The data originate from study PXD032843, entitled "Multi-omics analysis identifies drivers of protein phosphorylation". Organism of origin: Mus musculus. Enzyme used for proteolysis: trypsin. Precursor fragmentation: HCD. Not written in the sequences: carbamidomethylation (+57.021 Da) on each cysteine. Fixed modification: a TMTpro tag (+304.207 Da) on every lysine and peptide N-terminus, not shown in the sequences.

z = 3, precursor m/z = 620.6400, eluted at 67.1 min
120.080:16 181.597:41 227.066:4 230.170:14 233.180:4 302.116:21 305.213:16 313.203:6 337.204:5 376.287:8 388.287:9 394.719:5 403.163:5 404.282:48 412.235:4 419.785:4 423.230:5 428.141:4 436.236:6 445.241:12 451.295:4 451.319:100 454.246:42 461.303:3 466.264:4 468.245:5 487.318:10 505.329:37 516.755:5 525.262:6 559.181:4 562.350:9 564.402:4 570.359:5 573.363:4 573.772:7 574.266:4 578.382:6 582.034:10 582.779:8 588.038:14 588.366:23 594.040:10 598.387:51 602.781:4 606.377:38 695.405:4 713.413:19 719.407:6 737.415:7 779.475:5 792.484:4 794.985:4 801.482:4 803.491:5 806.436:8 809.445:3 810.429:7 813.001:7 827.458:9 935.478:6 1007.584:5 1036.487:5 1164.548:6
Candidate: VTTMS(ph)ENDFK
Reliability: 99%
Mods: phosphorylation on S5; Error: -2.8 ppm; Bond coverage: 8 of 9; From protein: Junctional adhesion molecule B (Jam2, Q9JI59); Position in protein: 282-291; Taxon: Mus musculus; Residues the ladder does not order: S5-E6
Annotated peaks: {"451.32": "y1 +K", "598.39": "y2 +F", "713.41": "y3 +D", "827.46": "y4 +N", "404.28": "b1 +V", "505.33": "b2 +T", "606.38": "b3 +T", "737.42": "b4 +M", "695.41": "y3-H2O", "809.45": "y4-H2O", "810.43": "y4-NH3", "487.32": "b2-H2O", "588.37": "b3-H2O", "719.41": "b4-H2O", "806.44": "b5-H3PO4", "935.48": "b6-H3PO4", "1164.55": "b8-H3PO4", "376.29": "a1", "578.38": "a3", "120.08": "imm F", "305.21": "intact tag"}